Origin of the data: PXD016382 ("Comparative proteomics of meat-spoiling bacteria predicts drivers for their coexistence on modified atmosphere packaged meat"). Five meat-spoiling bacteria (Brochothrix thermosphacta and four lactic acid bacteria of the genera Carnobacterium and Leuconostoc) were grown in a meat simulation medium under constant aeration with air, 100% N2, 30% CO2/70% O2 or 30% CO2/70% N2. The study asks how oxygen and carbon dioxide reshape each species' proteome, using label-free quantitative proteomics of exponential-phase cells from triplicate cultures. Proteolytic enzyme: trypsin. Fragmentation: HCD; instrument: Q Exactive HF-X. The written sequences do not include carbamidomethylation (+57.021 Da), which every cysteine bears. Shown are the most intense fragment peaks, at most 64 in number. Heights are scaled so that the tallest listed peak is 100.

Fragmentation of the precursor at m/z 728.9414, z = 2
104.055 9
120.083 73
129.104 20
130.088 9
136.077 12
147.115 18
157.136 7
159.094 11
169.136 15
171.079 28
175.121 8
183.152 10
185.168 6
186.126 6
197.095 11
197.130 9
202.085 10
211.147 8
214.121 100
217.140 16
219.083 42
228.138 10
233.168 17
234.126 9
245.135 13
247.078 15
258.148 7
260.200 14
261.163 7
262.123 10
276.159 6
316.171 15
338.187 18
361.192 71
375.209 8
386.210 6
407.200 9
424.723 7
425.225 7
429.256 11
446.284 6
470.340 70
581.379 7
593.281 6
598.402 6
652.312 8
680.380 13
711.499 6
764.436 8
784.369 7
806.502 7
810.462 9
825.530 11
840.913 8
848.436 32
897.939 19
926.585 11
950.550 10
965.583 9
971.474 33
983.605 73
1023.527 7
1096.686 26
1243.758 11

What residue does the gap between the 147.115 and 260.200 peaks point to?
For a gap of 113.085, the match is leucine or isoleucine (L/I), with residue mass 113.084.

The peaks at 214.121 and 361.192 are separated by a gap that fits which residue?
Here the gap is 147.071, a match for phenylalanine (F) with its residue mass of 147.068.

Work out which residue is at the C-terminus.
K (lysine).

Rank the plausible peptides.
VNFLGTNLQPILK - 99%

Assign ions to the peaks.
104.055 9 unknown
120.083 73 imm F
129.104 20 y1-H2O
130.088 9 y1-NH3
136.077 12 unknown
147.115 18 y1
157.136 7 unknown
159.094 11 unknown
169.136 15 unknown
171.079 28 unknown
175.121 8 unknown
183.152 10 internal-PI-CO
185.168 6 unknown
186.126 6 a2
197.095 11 b2-NH3
197.130 9 unknown
202.085 10 unknown
211.147 8 internal-PI
214.121 100 b2
217.140 16 unknown
219.083 42 unknown
228.138 10 internal-NL
233.168 17 internal-FL-CO
234.126 9 internal-NF-CO
245.135 13 unknown
247.078 15 unknown
258.148 7 unknown
260.200 14 y2
261.163 7 internal-FL
262.123 10 internal-NF
276.159 6 unknown
316.171 15 unknown
338.187 18 unknown
361.192 71 b3
375.209 8 internal-NFL
386.210 6 internal-LGTN
407.200 9 unknown
424.723 7 unknown
425.225 7 unknown
429.256 11 unknown
446.284 6 unknown
470.340 70 y4
581.379 7 y5-NH3
593.281 6 unknown
598.402 6 y5
652.312 8 unknown
680.380 13 unknown
711.499 6 unknown
764.436 8 unknown
784.369 7 unknown
806.502 7 unknown
810.462 9 unknown
825.530 11 y7
840.913 8 unknown
848.436 32 unknown
897.939 19 unknown
926.585 11 y8
950.550 10 unknown
965.583 9 y9-H2O
971.474 33 unknown
983.605 73 y9
1023.527 7 unknown
1096.686 26 y10
1243.758 11 y11

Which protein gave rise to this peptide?
histidine kinase (walK, A0AAW9JX07, Carnobacterium maltaromaticum), residues 54 to 66.

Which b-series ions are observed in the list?
b2 and b3.

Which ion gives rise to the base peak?
m/z 214.121 is b2: the first 2 residues (VN), charge 1+.

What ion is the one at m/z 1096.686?
The identity of the m/z 1096.686 peak is y10: the last 10 residues (LGTNLQPILK), charge 1+.